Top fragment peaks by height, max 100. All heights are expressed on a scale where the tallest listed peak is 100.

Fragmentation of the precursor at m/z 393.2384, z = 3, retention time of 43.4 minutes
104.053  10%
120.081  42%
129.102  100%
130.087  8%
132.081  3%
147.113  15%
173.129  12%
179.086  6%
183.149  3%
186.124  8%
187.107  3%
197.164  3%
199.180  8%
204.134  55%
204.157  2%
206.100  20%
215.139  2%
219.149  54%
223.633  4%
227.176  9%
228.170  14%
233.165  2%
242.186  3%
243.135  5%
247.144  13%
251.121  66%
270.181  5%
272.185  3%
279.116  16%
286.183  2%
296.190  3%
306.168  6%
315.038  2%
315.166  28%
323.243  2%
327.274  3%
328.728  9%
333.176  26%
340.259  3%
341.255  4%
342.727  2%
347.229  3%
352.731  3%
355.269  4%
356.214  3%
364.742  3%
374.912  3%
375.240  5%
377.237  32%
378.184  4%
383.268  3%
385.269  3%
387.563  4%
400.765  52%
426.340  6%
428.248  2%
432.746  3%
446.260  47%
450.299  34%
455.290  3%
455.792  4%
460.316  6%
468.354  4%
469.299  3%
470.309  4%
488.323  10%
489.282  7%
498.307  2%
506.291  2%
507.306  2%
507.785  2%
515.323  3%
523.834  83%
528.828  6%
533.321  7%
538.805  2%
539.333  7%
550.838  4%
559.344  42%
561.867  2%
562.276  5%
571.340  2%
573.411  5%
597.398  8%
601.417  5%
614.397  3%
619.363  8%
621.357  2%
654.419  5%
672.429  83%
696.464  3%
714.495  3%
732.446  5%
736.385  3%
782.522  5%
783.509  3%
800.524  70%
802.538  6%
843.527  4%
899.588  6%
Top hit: MFVKLLLEGK, 0.99
Molecular formula: C56H96N12O13S | Monoisotopic mass: 1176.6941 Da | Precursor mass error: -0.6 ppm | Explained intensity: 79% | Cleavages seen: 9 of 9 | Observed mass: 1176.693 Da | Residues the ladder does not order: none
Matched peaks: immonium M (104.053), immonium F (120.081), y1-H2O (129.102), y1-NH3 (130.087), y1 (147.113), y2-H2O (186.124), y2-NH3 (187.107), int(LL-CO) (199.180), y2 (204.134), int(LE-CO) (215.139), int(FV-CO) (219.149), y4++ (223.633), int(LL) (227.176), int(VK) (228.170), int(KL) (242.186), int(LE) (243.135), int(FV) (247.144), a2 (251.121), b2 (279.116), y3-H2O (315.166), y3 (333.176), int(LLL) (340.259), int(VKL) (341.255), int(KLL) (355.269), int(FVK) (375.240), b3 (378.184), prec-NH3+++ (387.563), y7++ (400.765), y4-H2O (428.248), y4 (446.260), y8++ (450.299), int(KLLL) (468.354), int(LLLE) (469.299), int(FVKL) (488.323), b9-NH3++ (507.785), y9-NH3++ (515.323), y9++ (523.834), y5 (559.344), b5 (619.363), y6-H2O (654.419), y6 (672.429), b6 (732.446), y7 (800.524), y8 (899.588)

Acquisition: Sample conditions: run type: standard. For these spectra the fragmentation method was HCD. Source: synthetic peptides.